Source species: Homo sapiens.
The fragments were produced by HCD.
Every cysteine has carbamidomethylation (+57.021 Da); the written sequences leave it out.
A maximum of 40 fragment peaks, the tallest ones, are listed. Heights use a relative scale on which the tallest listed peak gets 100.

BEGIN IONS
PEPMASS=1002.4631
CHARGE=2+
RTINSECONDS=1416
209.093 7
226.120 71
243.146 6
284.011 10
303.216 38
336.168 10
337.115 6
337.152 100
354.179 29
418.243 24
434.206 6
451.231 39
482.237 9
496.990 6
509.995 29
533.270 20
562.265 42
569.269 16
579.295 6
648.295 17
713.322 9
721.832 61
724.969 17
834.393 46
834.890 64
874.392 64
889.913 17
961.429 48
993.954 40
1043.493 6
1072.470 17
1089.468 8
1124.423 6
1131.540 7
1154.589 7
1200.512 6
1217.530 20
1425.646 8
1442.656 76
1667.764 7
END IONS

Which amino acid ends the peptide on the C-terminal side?
Residue: lysine (K).

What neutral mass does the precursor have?
2002.912 Da, calculated as (m/z − 1.00728) × 2.

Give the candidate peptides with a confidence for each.
(pyro)-QPQPQPQQQSPEDDDRK, very high, 99%

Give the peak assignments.
209.093 -> b2; 226.120 -> internal PQ; 303.216 -> y2; 337.152 -> b3; 354.179 -> internal QPQ; 418.243 -> y3; 434.206 -> b4; 451.231 -> internal PQPQ; 482.237 -> internal QPQQ; 533.270 -> y4; 562.265 -> b5; 569.269 -> internal PQQQS; 579.295 -> internal PQPQQ; 648.295 -> y5; 713.322 -> y12-NH3^2+; 721.832 -> y12^2+; 834.393 -> y14^2+; 834.890 -> y14^2+ isotope; 874.392 -> y7; 889.913 -> y15-NH3^2+; 961.429 -> y8; 993.954 -> prec-NH3^2+; 1043.493 -> b9; 1200.512 -> y10-NH3; 1442.656 -> y12; 1667.764 -> y14

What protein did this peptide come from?
Basic leucine zipper transcriptional factor ATF-like 3 (BATF3, Q9NR55), residues 22 to 38.

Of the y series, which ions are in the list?
y2, y3, y4, y5, y7, y8, y12 and y14.